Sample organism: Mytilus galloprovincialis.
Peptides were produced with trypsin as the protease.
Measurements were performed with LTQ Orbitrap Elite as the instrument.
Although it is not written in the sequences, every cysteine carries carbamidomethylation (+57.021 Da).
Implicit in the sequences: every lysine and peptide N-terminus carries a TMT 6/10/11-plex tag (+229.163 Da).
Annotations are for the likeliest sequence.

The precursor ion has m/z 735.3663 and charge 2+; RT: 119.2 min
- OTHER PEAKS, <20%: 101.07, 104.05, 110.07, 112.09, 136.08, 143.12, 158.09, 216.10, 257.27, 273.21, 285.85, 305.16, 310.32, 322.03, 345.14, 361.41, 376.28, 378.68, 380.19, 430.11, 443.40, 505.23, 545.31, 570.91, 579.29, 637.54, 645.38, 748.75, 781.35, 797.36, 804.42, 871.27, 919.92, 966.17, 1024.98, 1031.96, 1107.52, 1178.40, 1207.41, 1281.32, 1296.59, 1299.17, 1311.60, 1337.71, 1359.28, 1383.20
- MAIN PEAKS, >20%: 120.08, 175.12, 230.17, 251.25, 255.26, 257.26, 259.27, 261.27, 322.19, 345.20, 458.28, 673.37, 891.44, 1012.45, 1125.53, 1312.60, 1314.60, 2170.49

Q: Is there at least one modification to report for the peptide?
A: Nope.

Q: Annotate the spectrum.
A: 175.12 y1 +R | 322.19 y2 +F | 579.29 y4 +QE | 797.36 y6 +MS | 1012.45 y8 +SQ | 1125.53 y9 +I | 345.20 b1 +D | 458.28 b2 +I | 545.31 b3 +S | 673.37 b4 +Q | 804.42 b5 +M | 891.44 b6 +S | 158.09 y1-NH3 | 305.16 y2-NH3 | 1107.52 y9-H2O | 645.38 a4 | 345.14 int(SQE) | 101.07 immonium Q | 104.05 immonium M | 112.09 immonium R-NH3 | 120.08 immonium F | 230.17 intact tag

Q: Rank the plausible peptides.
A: DISQMSQEFR (prob. 0.99)

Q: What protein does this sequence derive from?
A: NAD(P) transhydrogenase, mitochondrial (MGAL_10B079845, A0A8B6HSX3), residues 280 to 289.

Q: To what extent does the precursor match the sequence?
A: Calculated m/z 735.3664 implies an error of -0.2 ppm.

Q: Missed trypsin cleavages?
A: Zero missed sites.

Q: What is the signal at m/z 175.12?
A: m/z 175.12 is labelled y1, which refers to the last residue (R), charge 1+.